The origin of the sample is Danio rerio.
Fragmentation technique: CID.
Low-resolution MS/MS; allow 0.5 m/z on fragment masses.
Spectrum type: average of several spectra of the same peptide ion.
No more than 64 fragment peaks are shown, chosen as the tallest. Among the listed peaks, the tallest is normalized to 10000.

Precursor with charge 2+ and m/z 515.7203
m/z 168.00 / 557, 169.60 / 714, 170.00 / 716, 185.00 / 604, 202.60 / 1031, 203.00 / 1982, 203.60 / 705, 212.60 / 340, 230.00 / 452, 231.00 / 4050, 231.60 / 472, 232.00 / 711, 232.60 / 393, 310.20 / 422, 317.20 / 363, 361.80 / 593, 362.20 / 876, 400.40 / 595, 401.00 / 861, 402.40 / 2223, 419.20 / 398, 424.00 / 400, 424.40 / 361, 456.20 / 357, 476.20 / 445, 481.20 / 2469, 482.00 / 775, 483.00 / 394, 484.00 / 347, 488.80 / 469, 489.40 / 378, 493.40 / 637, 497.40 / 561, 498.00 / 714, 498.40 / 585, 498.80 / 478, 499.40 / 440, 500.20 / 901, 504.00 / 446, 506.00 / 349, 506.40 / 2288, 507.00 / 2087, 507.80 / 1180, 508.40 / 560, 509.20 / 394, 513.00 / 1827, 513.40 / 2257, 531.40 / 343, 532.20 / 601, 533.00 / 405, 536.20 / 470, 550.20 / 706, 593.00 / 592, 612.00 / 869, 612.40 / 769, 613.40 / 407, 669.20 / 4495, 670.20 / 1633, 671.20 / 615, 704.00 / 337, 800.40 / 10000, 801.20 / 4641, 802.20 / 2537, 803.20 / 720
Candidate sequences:
1) TEMGMGNYK: 0.99
PTMs: none
Formula: C42H67N11O15S2
Share of listed intensity explained: 44%
Backbone bonds with an ion: 5 of 8
Identified fragments: 800.40 [y7+], 669.20 [y6+], 231.00 [b2+], 481.20 [y4+], 507.00 [parent-H2O++], 203.00 [a2+], 670.20 [y6+ M+1], 362.20 [b3+], 612.00 [y5+], 401.00 [b4-H2O+ or y7++], 550.20 [b5+], 532.20 [b5-H2O+], 310.20 [y2+], 419.20 [b4+]